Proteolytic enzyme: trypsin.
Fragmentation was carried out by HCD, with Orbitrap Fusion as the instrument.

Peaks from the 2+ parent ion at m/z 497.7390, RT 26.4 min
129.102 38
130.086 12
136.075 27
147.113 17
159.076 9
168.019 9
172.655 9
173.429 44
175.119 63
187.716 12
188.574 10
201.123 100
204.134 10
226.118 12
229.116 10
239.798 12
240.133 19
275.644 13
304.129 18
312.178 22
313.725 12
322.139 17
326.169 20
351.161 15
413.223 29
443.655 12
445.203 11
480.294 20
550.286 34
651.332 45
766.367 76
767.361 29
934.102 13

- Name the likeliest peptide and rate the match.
  1. DIDTHTHR: near certain, 99%

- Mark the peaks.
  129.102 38 unassigned
130.086 12 unassigned
136.075 27 unassigned
147.113 17 unassigned
159.076 9 unassigned
168.019 9 unassigned
172.655 9 unassigned
173.429 44 unassigned
175.119 63 y1
187.716 12 unassigned
188.574 10 unassigned
201.123 100 a2
204.134 10 unassigned
226.118 12 unassigned
229.116 10 b2
239.798 12 unassigned
240.133 19 unassigned
275.644 13 y4++
304.129 18 unassigned
312.178 22 y2
313.725 12 unassigned
322.139 17 unassigned
326.169 20 y5++
351.161 15 unassigned
413.223 29 y3
443.655 12 unassigned
445.203 11 unassigned
480.294 20 unassigned
550.286 34 y4
651.332 45 y5
766.367 76 y6
767.361 29 unassigned
934.102 13 unassigned

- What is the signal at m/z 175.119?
  The ion observed at m/z 175.119 is y1. It represents the last residue (R), charge 1+.

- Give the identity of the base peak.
  m/z 201.123 is a2: the first 2 residues (DI), charge 1+, minus CO.